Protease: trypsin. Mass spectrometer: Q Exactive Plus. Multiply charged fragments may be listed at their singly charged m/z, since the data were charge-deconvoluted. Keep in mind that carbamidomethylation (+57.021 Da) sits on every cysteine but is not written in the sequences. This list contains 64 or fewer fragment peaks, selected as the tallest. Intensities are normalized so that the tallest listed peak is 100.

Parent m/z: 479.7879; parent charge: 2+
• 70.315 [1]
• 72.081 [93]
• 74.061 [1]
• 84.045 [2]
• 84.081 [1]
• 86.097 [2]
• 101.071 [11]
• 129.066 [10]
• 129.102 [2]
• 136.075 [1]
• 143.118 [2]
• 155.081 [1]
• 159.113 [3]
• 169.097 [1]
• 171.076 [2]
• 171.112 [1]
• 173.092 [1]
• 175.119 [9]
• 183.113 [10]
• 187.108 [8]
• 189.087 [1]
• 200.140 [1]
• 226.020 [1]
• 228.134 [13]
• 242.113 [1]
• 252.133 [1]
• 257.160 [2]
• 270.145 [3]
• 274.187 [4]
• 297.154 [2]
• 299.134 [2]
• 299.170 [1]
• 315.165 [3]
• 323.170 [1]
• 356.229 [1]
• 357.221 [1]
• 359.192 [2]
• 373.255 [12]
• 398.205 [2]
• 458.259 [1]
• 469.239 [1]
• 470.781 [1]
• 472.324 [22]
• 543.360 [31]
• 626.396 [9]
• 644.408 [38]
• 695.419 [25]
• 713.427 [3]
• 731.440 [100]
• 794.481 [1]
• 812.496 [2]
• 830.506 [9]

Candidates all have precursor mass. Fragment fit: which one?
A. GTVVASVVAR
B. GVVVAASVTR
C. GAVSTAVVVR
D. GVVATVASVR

(C)

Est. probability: 99%
Ions assigned: 72.081: Imm-V, 74.061: Imm-T, 101.071: a2, 129.066: b2, 143.118: AV-CO internal, 155.081: TA-H2O internal, 159.113: VS-CO internal, 169.097: VS-H2O internal, 171.076: ST-H2O internal, 171.112: AV internal, 173.092: TA internal, 175.119: y1, 187.108: VS internal, 189.087: ST internal, 200.140: a3, 228.134: b3, 257.160: y2-NH3, 274.187: y2, 297.154: b4-H2O, 315.165: b4, 356.229: y3-NH3, 357.221: y7-H2O^2+, 359.192: AVST internal, 373.255: y3, 398.205: b5-H2O, 469.239: b6-H2O, 470.781: prec-H2O^2+, 472.324: y4, 543.360: y5, 626.396: y6-H2O, 644.408: y6, 713.427: y7-H2O, 731.440: y7, 812.496: y8-H2O, 830.506: y8